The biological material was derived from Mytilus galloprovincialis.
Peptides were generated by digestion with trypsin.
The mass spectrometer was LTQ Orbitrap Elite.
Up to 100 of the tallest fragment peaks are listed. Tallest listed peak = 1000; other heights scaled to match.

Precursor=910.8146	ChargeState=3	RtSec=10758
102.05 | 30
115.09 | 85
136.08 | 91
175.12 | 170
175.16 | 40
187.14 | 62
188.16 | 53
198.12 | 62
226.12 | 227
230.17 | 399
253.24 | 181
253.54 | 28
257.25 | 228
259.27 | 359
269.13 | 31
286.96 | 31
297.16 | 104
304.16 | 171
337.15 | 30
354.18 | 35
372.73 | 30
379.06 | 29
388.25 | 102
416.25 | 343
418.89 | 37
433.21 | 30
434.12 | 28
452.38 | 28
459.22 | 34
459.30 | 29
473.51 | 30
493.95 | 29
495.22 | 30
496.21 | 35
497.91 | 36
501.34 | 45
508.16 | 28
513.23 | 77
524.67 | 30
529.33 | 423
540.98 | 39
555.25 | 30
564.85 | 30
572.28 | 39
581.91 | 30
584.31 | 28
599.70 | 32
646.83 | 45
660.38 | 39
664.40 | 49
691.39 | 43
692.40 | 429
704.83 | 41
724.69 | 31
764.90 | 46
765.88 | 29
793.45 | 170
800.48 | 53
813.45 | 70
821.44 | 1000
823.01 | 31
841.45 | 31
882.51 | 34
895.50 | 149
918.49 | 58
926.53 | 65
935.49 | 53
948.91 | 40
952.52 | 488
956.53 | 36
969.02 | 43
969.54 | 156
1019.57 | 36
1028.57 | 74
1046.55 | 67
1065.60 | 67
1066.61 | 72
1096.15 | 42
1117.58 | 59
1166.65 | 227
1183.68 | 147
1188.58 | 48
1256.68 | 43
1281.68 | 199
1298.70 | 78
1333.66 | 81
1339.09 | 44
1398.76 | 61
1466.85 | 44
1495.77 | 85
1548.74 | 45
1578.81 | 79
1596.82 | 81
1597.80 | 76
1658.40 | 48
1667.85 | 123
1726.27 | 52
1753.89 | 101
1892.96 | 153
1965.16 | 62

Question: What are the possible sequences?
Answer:
#1 [TMT6plex]-WLYEPQATDVDTLGPLIREER (confidence 0.99)

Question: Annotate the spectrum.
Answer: y(1) = 175.12, y(2) = 304.16, y(3) = 433.21, y(8) = 969.54, y(10) = 1183.68, y(11) = 1298.70, b(1) = 416.25, b(2) = 529.33, b(3) = 692.40, b(4) = 821.44, b(5) = 918.49, b(6) = 1046.55, b(7) = 1117.58, b(9) = 1333.66, y(4)-NH3 = 572.28, y(7)-NH3 = 895.50, y(8)-NH3 = 952.52, y(9)-NH3 = 1065.60, y(10)-NH3 = 1166.65, y(11)-NH3 = 1281.68, y(13)-NH3 = 1495.77, y(14)-NH3 = 1596.82, y(15)-NH3 = 1667.85, y(17)-NH3 = 1892.96, a(1) = 388.25, a(2) = 501.34, a(3) = 664.40, a(4) = 793.45, int(PQ-CO) = 198.12, int(PQ) = 226.12, int(PQA) = 297.16, int(PQATD) = 513.23, E immonium = 102.05, Y immonium = 136.08, intact tag = 230.17

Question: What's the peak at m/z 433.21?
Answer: The peak at m/z 433.21 is assigned to y(3), which represents the last 3 residues (EER), charge 1+.

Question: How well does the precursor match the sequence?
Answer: From the calculated m/z, 910.8149, an error of -0.3 ppm follows.

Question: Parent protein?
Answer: PLAT domain-containing protein (MGAL_10B012719, A0A8B6GGR0), residues 2047 to 2067.

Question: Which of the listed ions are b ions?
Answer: b1, b2, b3, b4, b5, b6, b7 and b9.